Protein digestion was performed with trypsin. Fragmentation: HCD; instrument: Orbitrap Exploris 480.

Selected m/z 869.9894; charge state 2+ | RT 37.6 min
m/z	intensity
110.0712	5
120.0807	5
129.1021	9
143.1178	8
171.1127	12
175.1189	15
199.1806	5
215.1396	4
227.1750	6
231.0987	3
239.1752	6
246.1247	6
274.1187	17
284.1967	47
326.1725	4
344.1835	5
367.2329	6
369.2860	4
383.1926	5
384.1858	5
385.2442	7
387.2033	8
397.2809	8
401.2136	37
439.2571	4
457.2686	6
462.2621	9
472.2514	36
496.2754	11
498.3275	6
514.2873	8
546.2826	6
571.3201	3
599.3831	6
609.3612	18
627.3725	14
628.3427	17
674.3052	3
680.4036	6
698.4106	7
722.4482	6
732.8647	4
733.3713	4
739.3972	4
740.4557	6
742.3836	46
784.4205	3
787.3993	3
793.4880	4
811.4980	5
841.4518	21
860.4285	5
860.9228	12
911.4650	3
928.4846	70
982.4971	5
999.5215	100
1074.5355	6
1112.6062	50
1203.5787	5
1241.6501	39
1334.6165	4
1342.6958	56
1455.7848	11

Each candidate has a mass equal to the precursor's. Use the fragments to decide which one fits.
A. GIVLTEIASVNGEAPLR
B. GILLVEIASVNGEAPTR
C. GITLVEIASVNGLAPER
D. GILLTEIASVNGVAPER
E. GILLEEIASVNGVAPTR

GILLTEIASVNGVAPER, candidate D.

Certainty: secure
Peak identities: 143.1178 = a2, 171.1127 = b2, 175.1189 = y1, 199.1806 = internal IL-CO, 215.1396 = internal LT, 227.1750 = internal IL, 231.0987 = internal TE, 284.1967 = b3, 326.1725 = internal LTE-H2O, 344.1835 = internal LTE, 369.2860 = a4, 384.1858 = y3-NH3, 397.2809 = b4, 401.2136 = y3, 457.2686 = internal LLTE, 472.2514 = y4, 498.3275 = b5, 571.3201 = y5, 609.3612 = b6-H2O, 627.3725 = b6, 628.3427 = y6, 722.4482 = b7-H2O, 740.4557 = b7, 742.3836 = y7, 793.4880 = b8-H2O, 811.4980 = b8, 841.4518 = y8, 911.4650 = y9-NH3, 928.4846 = y9, 982.4971 = y10-NH3, 999.5215 = y10, 1112.6062 = y11, 1241.6501 = y12, 1342.6958 = y13, 1455.7848 = y14